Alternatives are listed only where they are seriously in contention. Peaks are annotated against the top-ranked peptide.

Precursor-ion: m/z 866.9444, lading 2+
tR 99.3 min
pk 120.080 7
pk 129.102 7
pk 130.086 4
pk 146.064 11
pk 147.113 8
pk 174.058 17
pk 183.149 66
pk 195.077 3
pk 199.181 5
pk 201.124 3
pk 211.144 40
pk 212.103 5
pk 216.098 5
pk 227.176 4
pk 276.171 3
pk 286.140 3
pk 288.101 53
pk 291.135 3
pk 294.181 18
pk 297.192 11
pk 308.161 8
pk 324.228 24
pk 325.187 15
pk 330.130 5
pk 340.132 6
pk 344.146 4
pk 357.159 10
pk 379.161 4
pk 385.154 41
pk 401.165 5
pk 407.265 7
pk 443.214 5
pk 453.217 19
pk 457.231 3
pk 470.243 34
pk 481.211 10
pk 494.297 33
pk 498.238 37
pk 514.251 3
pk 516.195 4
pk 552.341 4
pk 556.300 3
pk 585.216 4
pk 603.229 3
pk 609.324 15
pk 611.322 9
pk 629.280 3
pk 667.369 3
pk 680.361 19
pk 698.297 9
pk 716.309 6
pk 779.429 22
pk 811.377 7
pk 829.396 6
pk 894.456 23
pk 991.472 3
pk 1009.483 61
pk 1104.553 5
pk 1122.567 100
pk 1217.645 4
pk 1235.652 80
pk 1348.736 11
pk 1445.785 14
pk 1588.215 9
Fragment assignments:
| m/z | ion |
|---|---|
| 147.113 | y1 +K |
| 294.181 | y2 +F |
| 407.265 | y3 +L |
| 494.297 | y4 +S |
| 609.324 | y5 +D |
| 680.361 | y6 +A |
| 779.429 | y7 +V |
| 894.456 | y8 +D |
| 1009.483 | y9 +D |
| 1122.567 | y10 +I |
| 1235.652 | y11 +I |
| 1348.736 | y12 +I |
| 1445.785 | y13 +P |
| 174.058 | b1 +[Acetyl]-M |
| 288.101 | b2 +N |
| 385.154 | b3 +P |
| 498.238 | b4 +I |
| 611.322 | b5 +I |
| 129.102 | y1-H2O |
| 130.086 | y1-NH3 |
| 276.171 | y2-H2O |
| 991.472 | y9-H2O |
| 1104.553 | y10-H2O |
| 1217.645 | y11-H2O |
| 481.211 | b4-NH3 |
| 146.064 | a1 |
| 357.159 | a3 |
| 470.243 | a4 |
| 183.149 | int PI-CO |
| 199.181 | int II-CO |
| 201.124 | int SL |
| 211.144 | int PI |
| 212.103 | int NP |
| 227.176 | int II |
| 286.140 | int DVA |
| 324.228 | int PII |
| 325.187 | int NPI |
| 330.130 | int DDV |
| 344.146 | int IDD |
| 401.165 | int DDVA |
| 443.214 | int IDDV |
| 457.231 | int IIDD |
| 552.341 | int PIIID |
| 667.369 | int PIIIDD |
| 120.080 | immonium F |
Match: [Acetyl]-MNPIIIDDVADSLFK
Reliability: 0.99
Mods: acetylation on the N-terminus
Calculated monoisotopic mass: 1731.8753 Da
Precursor error: -0.6 ppm
Share of listed intensity explained: 88%
Bonds covered: 14 of 14

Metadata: Organism(s): Schistosoma mansoni. Conditions of this sample: material: esophageal fragment; time: adult, 45 days after mouse infection. The protein sample was treated with trypsin for digestion.